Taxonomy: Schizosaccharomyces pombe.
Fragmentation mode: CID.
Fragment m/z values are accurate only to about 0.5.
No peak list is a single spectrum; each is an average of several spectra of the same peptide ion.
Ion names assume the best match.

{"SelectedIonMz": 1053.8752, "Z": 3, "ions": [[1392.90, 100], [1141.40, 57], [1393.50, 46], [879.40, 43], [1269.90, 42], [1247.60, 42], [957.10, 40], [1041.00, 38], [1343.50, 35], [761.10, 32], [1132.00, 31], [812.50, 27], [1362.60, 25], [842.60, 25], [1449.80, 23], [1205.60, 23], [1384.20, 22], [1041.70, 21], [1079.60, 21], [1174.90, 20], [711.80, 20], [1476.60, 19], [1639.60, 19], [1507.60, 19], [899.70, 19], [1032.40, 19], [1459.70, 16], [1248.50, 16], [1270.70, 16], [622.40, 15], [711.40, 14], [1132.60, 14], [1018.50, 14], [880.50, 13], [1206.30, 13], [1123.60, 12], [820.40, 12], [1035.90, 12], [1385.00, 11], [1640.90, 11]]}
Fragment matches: y_5+ (622.40), y_7+ (879.40), y_9+ (1079.60), y_11+ (1247.60), y_12+ (1362.60), y_13+ (1476.60), y_14+ (1639.60), y_14++ (820.40), y_21++ (1174.90), b_7+ (812.50), b_10+ (1123.60), b_13++ (711.40), b_14++ (761.10), b_15++ (842.60), b_16++ (899.70), b_17++ (957.10), b_19++ (1041.00), b_21++ (1141.40), b_23++ (1269.90), b_24++ (1343.50), b_25++ (1392.90), b_26++ (1449.80), b_27++ (1507.60), y_13-NH3+ (1459.70), b_21-H2O++ (1132.00), b_22++ or b_11-NH3+ (1205.60), b_25-NH3++ or b_25-H2O++ (1384.20), y_7+ 13C (880.50), y_11+ 13C (1248.50)
Suggested sequence: RGFQPLLPDVVQAVYNDPASIEQFVNDK [near certain]
Formula: C143H219N37O44
Theoretical neutral mass: 3158.6037 Da
Matched intensity: 81%
Protein match: Probable acetylornithine aminotransferase, mitochondrial (arg1, O74548)
Species: Schizosaccharomyces pombe
Order taken from the database: R1-L7, P8-V10, V11-A13, P18-A19, S20-I21, E22-Q23